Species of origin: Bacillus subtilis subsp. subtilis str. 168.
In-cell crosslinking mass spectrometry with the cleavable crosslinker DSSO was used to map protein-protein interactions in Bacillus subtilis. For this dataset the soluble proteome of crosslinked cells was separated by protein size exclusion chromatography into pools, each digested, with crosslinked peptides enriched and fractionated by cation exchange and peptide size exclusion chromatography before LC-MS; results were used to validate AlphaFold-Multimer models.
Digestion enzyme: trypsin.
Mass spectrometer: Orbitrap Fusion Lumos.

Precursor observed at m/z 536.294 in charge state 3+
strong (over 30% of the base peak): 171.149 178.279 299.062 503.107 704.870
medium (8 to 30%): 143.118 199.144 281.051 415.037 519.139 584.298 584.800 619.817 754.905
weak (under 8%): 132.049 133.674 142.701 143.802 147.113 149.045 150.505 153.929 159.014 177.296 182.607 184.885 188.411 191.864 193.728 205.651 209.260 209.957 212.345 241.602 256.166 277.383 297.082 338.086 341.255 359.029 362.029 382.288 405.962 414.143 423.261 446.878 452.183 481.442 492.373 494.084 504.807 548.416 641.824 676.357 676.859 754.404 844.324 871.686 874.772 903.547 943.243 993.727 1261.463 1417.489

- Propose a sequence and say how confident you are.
  1. VVGIAGSDEKIDYLK [0.99]

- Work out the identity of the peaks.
  147.113: y1 | 423.261: y3 | 584.298: y10++ | 619.817: y11++ | 676.357: y12++ | 704.870: y13++ | 754.404: y14++ | 199.144: b2 | 256.166: b3 | 171.149: a2 | 584.800: y10++ isotope | 676.859: y12++ isotope | 754.905: y14++ isotope

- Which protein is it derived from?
  Putative NADP-dependent oxidoreductase YfmJ (yfmJ, O34812), residues 173 to 187.

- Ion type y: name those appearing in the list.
  y1, y3, y10, y11, y12, y13 and y14.

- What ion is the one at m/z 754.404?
  At m/z 754.404 the ion is y14++, which denotes the last 14 residues (VGIAGSDEKIDYLK), charge 2+.